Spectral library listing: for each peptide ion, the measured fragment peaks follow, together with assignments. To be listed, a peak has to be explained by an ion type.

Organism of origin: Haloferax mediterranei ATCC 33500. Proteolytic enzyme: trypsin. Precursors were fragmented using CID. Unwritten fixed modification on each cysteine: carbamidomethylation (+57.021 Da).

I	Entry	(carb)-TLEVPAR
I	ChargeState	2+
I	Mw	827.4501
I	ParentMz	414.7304
m/z & int & ion \\
684.4009 & 79 & y6 \\
571.3184 & 100 & y5 \\
387.1826 & 13 & b3 \\
343.2087 & 67 & y3 \\
342.7068 & 27 & y6²⁺ \\
258.1462 & 16 & b2 \\
240.1354 & 55 & b2-H2O \\
175.1177 & 57 & y1 \\
145.0597 & 21 & b1 \\
117.0635 & 12 & a1 \\
102.0551 & 12 & immonium E \\
86.0951 & 58 & immonium L/I \\
72.0801 & 85 & immonium V \\
Est. probability: 90%